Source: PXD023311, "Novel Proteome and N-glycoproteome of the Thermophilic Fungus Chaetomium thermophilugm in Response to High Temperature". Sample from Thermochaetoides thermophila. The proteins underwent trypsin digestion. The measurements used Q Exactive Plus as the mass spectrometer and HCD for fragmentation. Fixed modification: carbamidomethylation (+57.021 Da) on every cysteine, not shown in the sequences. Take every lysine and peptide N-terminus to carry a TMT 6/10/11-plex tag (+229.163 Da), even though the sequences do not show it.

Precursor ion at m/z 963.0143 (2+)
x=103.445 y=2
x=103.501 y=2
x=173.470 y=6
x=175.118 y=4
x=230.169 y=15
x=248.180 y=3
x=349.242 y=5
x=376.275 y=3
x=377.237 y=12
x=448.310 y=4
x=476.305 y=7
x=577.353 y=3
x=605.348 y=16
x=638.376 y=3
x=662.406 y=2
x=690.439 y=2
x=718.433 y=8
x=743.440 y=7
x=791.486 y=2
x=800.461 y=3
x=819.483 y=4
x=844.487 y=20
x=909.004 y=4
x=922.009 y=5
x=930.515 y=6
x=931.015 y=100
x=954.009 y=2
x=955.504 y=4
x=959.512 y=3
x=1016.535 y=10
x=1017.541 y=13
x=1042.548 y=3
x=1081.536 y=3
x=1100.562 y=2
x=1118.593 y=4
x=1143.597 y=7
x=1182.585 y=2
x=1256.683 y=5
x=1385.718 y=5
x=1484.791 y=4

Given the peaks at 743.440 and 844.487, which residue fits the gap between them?
The match is threonine (T): gap 101.047, residue mass 101.048.

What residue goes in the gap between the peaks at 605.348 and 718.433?
Measured gap 113.085 versus residue mass 113.084: a match to leucine or isoleucine (L/I).

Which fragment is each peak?
y1 +R at 175.12, y7 at 743.44, y8 +T at 844.49, y9 +D at 959.51, b1 +F at 377.24, b2 +V at 476.31, b3 +E at 605.35, b4 +I at 718.43, b5 +T at 819.48, b7 +M[Oxidation]D at 1081.54, b8 +T at 1182.59, y10-CH4SO at 1042.55, y11-CH4SO at 1143.60, y12-CH4SO at 1256.68, y13-CH4SO at 1385.72, y14-CH4SO at 1484.79, b7-CH4SO at 1017.54, b8-CH4SO at 1118.59, a1 at 349.24, a2 at 448.31, a3 at 577.35, a4 at 690.44, a5 at 791.49, p-CH4SO^2 at 931.02, p-H2O^2 at 954.01, intact tag at 230.17

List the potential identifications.
FVEITM[Oxidation]DTPLSALSR
ID confidence: very high
Runners-up: none

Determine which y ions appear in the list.
y1, y7, y8 and y9.

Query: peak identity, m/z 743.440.
Assignment for m/z 743.440: y7, i.e. the last 7 residues (PLSALSR), charge 1+.

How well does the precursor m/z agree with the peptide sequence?
The error is -2.0 ppm relative to the theoretical m/z of 963.0162.

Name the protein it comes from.
Cystathionine beta-synthase (CTHT_0022050, G0S402, Chaetomium thermophilum), residues 477 to 491.